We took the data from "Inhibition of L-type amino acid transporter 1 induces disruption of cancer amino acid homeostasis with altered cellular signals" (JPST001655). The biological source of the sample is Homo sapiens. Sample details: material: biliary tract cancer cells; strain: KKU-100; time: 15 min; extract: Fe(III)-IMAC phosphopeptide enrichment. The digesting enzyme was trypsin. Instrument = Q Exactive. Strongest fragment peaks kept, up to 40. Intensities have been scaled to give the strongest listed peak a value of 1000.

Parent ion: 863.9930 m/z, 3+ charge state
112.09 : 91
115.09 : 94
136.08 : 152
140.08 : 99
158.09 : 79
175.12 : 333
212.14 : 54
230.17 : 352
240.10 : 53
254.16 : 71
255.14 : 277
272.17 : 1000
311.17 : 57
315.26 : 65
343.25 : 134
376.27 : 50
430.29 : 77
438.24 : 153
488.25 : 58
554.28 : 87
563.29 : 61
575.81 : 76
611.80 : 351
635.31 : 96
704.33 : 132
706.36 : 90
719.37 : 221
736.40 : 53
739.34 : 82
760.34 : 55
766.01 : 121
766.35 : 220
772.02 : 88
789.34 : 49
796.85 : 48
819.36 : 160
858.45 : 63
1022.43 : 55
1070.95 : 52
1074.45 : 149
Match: no peptide assigned
Measured neutral mass: 2588.957 Da